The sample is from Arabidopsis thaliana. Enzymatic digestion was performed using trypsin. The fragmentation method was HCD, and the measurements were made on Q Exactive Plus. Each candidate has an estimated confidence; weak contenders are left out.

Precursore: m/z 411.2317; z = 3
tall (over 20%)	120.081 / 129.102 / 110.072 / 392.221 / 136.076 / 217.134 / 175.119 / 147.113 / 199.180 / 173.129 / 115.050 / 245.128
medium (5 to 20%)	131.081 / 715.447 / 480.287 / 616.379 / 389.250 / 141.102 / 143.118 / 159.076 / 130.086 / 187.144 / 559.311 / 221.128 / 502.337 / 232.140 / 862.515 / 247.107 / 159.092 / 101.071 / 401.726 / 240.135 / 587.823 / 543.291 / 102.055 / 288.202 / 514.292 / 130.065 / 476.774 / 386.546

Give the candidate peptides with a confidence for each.
ASNPFVNLK(gg)K
Confidence: 0.99

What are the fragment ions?
120.081 = Imm-F, 129.102 = y1-H2O, 130.086 = y1-NH3, 131.081 = a2, 147.113 = y1, 159.076 = b2, 389.250 = y2, 480.287 = y7^2, 502.337 = y3, 543.291 = b9^2, 616.379 = y4, 715.447 = y5, 862.515 = y6

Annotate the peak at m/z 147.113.
For m/z 147.113, the assignment is y1: the last residue (K), charge 1+.

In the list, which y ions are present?
y1, y2, y3, y4, y5, y6 and y7.

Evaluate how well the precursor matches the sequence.
Calculation gives m/z 411.2313, hence an error of +1.0 ppm.